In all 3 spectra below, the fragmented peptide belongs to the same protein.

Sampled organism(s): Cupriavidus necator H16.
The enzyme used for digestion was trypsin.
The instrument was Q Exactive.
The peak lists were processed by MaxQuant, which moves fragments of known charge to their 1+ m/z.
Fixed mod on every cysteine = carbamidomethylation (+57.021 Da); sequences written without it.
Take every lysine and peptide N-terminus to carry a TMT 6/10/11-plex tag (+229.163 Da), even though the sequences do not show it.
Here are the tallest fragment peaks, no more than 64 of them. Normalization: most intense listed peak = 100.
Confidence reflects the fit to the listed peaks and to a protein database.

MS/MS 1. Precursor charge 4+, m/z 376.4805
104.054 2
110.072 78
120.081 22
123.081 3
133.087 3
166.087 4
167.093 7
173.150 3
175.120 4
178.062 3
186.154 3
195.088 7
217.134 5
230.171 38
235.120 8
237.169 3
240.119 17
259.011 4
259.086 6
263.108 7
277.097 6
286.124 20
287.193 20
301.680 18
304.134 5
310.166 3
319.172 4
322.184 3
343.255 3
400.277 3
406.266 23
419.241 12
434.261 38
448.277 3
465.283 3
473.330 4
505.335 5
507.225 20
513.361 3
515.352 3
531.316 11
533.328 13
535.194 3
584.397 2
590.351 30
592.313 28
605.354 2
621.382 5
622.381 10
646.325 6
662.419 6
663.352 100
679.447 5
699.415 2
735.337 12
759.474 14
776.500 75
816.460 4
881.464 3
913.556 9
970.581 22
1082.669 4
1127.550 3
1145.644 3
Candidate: GFVGHPFRK (prob. 99%)
Assigned peaks:
110.07: imm(H)
776.50: y4
434.26: b2
230.17: whole tag
590.35: b4
406.27: a2
120.08: imm(F)
970.58: y6
287.19: b1
759.47: y4-NH3
533.33: b3
913.56: y5
235.12: int(HP)
195.09: int(GH)
167.09: int(GH-CO)
662.42: y3-NH3
679.45: y3
505.34: a3
515.35: y2-NH3

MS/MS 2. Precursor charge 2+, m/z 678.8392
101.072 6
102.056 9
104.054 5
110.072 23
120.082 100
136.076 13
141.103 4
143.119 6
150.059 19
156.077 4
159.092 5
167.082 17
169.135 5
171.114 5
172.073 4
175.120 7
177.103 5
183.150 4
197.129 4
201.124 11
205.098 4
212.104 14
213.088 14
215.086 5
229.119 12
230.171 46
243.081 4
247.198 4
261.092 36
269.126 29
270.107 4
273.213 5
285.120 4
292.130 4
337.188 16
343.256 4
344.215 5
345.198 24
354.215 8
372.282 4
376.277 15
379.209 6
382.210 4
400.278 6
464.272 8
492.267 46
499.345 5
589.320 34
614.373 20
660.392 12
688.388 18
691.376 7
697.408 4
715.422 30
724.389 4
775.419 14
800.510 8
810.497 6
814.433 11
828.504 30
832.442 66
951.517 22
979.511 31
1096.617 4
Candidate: DFPVSGFVEM (prob. 99%)
Assigned peaks:
120.08: imm(F)
832.44: b6
492.27: b2
230.17: whole tag
261.09: y2-H2O
589.32: b3
979.51: b7
345.20: b1
951.52: a7
150.06: y1
688.39: b4
775.42: b5
229.12: int(VE)
660.39: a4
201.12: int(VE-CO)
814.43: b6-H2O
102.06: imm(E)
464.27: a2
169.14: int(PV-CO)
104.05: imm(M)
177.10: int(GF-CO)
197.13: int(PV)
292.13: int(SGF)
205.10: int(GF)

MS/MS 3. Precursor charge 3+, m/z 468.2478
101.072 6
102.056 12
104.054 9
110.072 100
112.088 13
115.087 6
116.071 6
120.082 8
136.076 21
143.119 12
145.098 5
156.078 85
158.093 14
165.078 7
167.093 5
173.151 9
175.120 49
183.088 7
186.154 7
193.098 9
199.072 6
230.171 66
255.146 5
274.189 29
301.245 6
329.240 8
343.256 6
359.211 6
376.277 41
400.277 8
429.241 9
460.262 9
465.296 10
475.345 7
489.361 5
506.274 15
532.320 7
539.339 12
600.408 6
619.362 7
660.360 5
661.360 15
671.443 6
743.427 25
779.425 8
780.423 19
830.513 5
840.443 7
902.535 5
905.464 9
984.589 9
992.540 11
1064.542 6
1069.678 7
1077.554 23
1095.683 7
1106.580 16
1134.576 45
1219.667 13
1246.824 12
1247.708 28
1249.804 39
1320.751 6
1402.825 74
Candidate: IREDNYGGLH (prob. 99%)
Assigned peaks:
110.07: imm(H)
156.08: y1
230.17: whole tag
1134.58: b8
743.43: b4
1077.55: b7
136.08: imm(Y)
1106.58: a8
112.09: imm(R-NH3)
102.06: imm(E)
429.24: b5++
840.44: b5-NH3
600.41: a3
343.26: b1

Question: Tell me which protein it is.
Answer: NADH-quinone oxidoreductase subunit C (nuoC, Q0KCS8).

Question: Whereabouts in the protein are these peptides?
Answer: GFVGHPFRK (145-153), DFPVSGFVEM (154-163), IREDNYGGLH (189-198).

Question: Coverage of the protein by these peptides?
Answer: 15% of the protein: 29 of 198 residues.